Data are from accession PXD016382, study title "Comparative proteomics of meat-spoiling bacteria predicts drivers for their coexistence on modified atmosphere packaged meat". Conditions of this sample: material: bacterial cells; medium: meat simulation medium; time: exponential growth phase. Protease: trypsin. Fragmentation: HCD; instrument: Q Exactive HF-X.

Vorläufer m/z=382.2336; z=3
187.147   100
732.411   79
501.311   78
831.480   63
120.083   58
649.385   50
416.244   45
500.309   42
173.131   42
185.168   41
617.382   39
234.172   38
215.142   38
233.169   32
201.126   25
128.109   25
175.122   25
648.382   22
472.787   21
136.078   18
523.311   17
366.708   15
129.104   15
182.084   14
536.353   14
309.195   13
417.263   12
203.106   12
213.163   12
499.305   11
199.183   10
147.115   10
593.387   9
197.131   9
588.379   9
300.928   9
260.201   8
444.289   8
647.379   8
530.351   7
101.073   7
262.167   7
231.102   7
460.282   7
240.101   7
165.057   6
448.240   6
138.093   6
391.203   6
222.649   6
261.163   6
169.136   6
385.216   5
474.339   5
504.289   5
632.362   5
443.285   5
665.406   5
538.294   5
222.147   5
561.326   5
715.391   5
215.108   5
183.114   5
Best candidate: VTIVDSLNKR - almost certain, 99%
Mods: none | Theoretical neutral mass: 1143.6612 Da | Error: +15.5 ppm | Matched intensity: 33% | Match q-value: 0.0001 | Stretches of unproven order: N8-K9
Fragment matches:
- a2, 173.131
- y1, 175.122
- b2-18, 183.114
- b2, 201.126
- y5^2, 309.195
- y6^2, 366.708
- y7^2, 416.244
- y3, 417.263
- y8^2, 472.787
- y9^2, 523.311
- y4, 530.351
- y5, 617.382
- y6-17, 715.391
- y6, 732.411
- y7, 831.480